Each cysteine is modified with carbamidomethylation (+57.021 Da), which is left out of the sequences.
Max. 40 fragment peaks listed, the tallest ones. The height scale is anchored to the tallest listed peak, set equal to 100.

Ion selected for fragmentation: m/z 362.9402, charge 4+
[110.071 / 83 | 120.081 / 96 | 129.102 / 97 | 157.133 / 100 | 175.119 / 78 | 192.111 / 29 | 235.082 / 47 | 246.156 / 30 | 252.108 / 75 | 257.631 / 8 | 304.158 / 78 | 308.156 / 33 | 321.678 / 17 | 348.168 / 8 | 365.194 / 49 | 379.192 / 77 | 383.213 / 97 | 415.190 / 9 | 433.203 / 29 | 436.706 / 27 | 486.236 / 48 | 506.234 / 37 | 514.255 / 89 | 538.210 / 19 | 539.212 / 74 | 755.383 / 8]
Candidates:
1. LNHLVDDKMHAR (99%)
Mods: none; Elemental formula: C61H101N21O18S; Precursor error: -2.6 ppm; Matched intensity: 53%; Organism: Pseudomonas putida; Measured neutral mass: 1447.732 Da
Fragment annotation:
immonium H 110.071
y1 175.119
y3++ 192.111
y2 246.156
int(NH) 252.108
y4++ 257.631
y5++ 321.678
b3-NH3 348.168
b3 365.194
y6++ 379.192
y3 383.213
y7++ 436.706
y8++ 486.236
y4 514.255

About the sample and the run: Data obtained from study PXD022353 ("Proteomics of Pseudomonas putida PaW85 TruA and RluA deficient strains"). Sample origin: Pseudomonas putida KT2440. Sample conditions: strain: PaW85 (KT2440 isogenic); material: whole cells; genotype: rluA deletion; medium: M9 glucose + casamino acids; time: mid-log phase. Enzymatic digestion was performed using trypsin. The instrument in this experiment was LTQ Orbitrap XL.